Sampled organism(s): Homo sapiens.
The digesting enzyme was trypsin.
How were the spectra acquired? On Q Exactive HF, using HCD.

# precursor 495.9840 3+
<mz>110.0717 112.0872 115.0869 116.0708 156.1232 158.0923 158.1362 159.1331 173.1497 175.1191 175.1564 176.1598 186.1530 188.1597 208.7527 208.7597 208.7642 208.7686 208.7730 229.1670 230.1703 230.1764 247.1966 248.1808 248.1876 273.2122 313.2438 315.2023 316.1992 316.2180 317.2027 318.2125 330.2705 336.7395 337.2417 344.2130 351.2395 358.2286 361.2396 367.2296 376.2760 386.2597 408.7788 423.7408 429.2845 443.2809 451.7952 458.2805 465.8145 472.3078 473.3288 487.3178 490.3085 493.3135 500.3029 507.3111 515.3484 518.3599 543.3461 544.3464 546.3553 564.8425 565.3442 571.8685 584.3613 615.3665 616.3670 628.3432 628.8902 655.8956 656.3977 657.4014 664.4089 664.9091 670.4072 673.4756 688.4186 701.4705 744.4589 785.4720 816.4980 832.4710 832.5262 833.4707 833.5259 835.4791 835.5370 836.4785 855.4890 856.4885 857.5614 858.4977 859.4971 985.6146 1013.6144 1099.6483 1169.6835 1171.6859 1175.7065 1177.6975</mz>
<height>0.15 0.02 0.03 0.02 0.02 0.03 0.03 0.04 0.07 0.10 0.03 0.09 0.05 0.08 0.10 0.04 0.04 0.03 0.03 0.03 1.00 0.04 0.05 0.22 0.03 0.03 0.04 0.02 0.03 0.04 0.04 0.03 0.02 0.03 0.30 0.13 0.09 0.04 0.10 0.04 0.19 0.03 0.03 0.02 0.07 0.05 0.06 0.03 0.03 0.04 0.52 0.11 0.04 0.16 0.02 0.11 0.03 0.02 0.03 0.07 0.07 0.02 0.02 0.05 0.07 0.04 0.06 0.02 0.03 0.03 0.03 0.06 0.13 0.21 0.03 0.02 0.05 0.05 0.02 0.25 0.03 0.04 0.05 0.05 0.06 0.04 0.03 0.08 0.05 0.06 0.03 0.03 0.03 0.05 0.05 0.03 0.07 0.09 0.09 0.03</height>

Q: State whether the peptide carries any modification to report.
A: Yes, list a TMT 6/10/11-plex tag on the N-terminus, a TMT 6/10/11-plex tag on K2 and a TMT 6/10/11-plex tag on K7.

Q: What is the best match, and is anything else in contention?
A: [+229.1629]-NK[+229.1629]PSQPK[+229.1629]
Estimated confidence: firm, 99%

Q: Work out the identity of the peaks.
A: 230.1703 (tag ion), 316.2180 (a(1)), 344.2130 (b(1)), 351.2395 (b(2) 2+), 376.2760 (y(1)), 443.2809 (b(4) 2+), 473.3288 (y(2)), 490.3085 (p-NH3 3+), 507.3111 (b(5) 2+), 571.8685 (y(6) 2+), 584.3613 (y(3)-NH3), 670.4072 (y(4)-H2O), 673.4756 (a(2)), 688.4186 (y(4)), 701.4705 (b(2)), 785.4720 (y(5)), 985.6146 (a(5)), 1013.6144 (b(5))

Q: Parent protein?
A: A-kinase anchor protein 13 (AKAP13, Q12802), residues 1865 to 1871.

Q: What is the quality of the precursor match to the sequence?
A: The mass error is +1.2 ppm, as the calculated m/z is 495.9834.

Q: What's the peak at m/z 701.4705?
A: m/z 701.4705 = b(2); the first 2 residues (NK), charge 1+.